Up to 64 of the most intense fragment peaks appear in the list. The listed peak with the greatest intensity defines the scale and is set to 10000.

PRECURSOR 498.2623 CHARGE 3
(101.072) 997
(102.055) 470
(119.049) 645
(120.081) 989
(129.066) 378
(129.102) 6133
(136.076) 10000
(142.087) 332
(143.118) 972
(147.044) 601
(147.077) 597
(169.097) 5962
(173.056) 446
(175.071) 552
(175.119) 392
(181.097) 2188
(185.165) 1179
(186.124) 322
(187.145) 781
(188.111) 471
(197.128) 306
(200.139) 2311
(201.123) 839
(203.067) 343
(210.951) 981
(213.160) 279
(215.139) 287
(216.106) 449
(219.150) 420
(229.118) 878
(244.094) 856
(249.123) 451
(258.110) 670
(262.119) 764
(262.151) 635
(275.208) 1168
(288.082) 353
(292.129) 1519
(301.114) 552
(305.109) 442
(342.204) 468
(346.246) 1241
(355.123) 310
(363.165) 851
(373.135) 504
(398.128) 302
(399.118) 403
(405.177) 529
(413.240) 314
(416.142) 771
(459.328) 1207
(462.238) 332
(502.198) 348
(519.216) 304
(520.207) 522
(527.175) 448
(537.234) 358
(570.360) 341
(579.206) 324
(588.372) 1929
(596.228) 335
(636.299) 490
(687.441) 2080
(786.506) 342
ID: YQDGDQVVEIAKK, probability 90%
PTMs: none | Elemental formula: C65H105N17O23 | Monoisotopic mass: 1491.7569 Da | Protein's organism: Bacillus subtilis | Measured neutral mass: 1491.765 Da
What each peak is: 101.072 [immonium Q], 102.055 [immonium E], 129.102 [y1-H2O], 136.076 [immonium Y], 275.208 [y2], 288.082 [int. DGD], 292.129 [b2], 301.114 [int. QDG], 342.204 [int. VEI], 346.246 [y3], 413.240 [int. VEIA], 416.142 [int. QDGD], 459.328 [y4], 570.360 [y5-H2O], 579.206 [b5], 588.372 [y5], 687.441 [y6], 786.506 [y7]

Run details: Source organism: Bacillus subtilis subsp. subtilis str. 168. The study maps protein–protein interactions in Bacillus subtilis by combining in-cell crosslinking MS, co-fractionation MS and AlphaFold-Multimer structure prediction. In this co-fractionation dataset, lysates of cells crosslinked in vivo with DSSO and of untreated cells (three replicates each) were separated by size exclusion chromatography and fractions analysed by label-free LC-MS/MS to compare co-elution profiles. Digest: trypsin. Acquired on Q Exactive.